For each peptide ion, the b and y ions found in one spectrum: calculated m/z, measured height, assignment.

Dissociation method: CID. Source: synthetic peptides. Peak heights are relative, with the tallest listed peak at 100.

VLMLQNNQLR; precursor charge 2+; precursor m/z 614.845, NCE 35
508.769; 100% = y8 2+ | 772.406; 83% = y6 | 644.347; 59% = y5 | 885.490; 59% = y7 | 1016.531; 43% = y8 | 344.200; 24% = b3 | 585.343; 22% = b5 | 530.305; 20% = y4 | 457.284; 17% = b4 | 565.311; 17% = y9 2+ |
288.203; 16% = y2 | 213.160; 14% = b2 | 1054.571; 13% = b9 | 416.262; 10% = y3 | 443.249; 9% = y7 2+ | 699.386; 7% = b6 | 941.487; 7% = b8 | 386.707; 6% = y6 2+ | 813.429; 5% = b7 | 175.119; 2% = y1

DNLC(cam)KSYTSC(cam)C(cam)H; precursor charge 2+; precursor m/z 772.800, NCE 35
715.286; 100% = y11 2+ | 914.313; 100% = y7 | 664.218; 47% = y5 | 1042.408; 42% = y8 | 563.170; 39% = y4 | 827.281; 37% = y6 | 601.723; 33% = y9 2+ | 718.319; 29% = b6 | 1202.439; 26% = y9 | 658.265; 24% = y10 2+ |
343.161; 15% = b3 | 1389.523; 14% = b11 | 476.138; 12% = y3 | 503.192; 11% = b4 | 881.382; 11% = b7 | 230.077; 9% = b2 | 316.107; 9% = y2 | 982.430; 9% = b8 | 1229.493; 6% = b10 | 1069.462; 5% = b9 |
521.708; 4% = y8 2+ | 631.287; 4% = b5 | 1315.523; 3% = y10 | 615.250; 2% = b10 2+ | 695.265; 2% = b11 2+

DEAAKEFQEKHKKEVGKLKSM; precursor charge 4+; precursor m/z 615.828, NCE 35
739.412; 100% = y19 3+ | 715.733; 46% = y18 3+ | 692.054; 27% = y17 3+ | 771.445; 18% = y13 2+ | 742.074; 13% = b19 3+ | 663.386; 12% = y6 | 721.357; 11% = b12 2+ | 245.077; 10% = b2 | 524.733; 10% = b9 2+ | 642.876; 10% = y11 2+ |
557.319; 9% = y14 3+ | 606.364; 8% = y5 | 644.289; 8% = b6 | 523.939; 7% = b13 3+ | 566.953; 7% = b14 3+ | 661.681; 7% = b17 3+ | 699.376; 7% = b18 3+ | 762.454; 7% = y7 | 316.114; 6% = b3 | 381.731; 6% = y7 2+ |
471.618; 6% = y12 3+ | 510.300; 6% = y9 2+ | 599.976; 6% = b15 3+ | 849.926; 6% = b14 2+ | 891.497; 6% = y8 | 1048.458; 6% = b9 | 574.347; 5% = y10 2+ | 649.356; 5% = y16 3+ | 909.009; 5% = y15 2+ | 428.920; 4% = y11 3+ |
706.924; 4% = y12 2+ | 791.357; 4% = b7 | 973.530; 4% = y16 2+ | 237.090; 3% = y2 | 387.151; 3% = b4 | 478.269; 3% = y4 | 515.246; 3% = b5 | 588.780; 3% = b10 2+ | 782.426; 3% = y20 3+ | 785.405; 3% = b13 2+ |
365.185; 2% = y3 | 446.252; 2% = y8 2+ | 835.475; 2% = y14 2+ | 899.460; 2% = b15 2+ | 919.416; 2% = b8 | 927.971; 2% = b16 2+ | 992.018; 2% = b17 2+ | 1019.592; 2% = y9 | 1176.553; 2% = b10 | 514.633; 1% = y13 3+

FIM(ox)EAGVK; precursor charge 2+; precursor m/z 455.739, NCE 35
650.318; 100% = y6 | 261.160; 21% = b2 | 503.282; 15% = y5 | 382.205; 10% = y7 2+ | 408.195; 9% = b3 | 374.240; 5% = y4 | 763.402; 5% = y7 | 764.365; 5% = b7 | 303.203; 3% = y3 | 147.113; 2% = y1 |
325.663; 2% = y6 2+ | 537.238; 2% = b4 | 608.275; 1% = b5 | 665.296; 1% = b6

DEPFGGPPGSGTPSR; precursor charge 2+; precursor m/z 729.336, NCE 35
607.302; 100% = y13 2+ | 855.432; 18% = y9 | 912.453; 11% = y10 | 603.241; 9% = b6 | 969.475; 9% = y11 | 359.204; 6% = y3 | 1099.469; 6% = b12 | 546.219; 5% = b5 | 604.305; 3% = y6 | 517.273; 2% = y5 |
671.823; 2% = y14 2+ | 758.379; 2% = y8 | 941.400; 2% = b10 | 1213.596; 2% = y13 | 245.077; 1% = b2 | 489.198; 1% = b4 | 1116.543; 1% = y12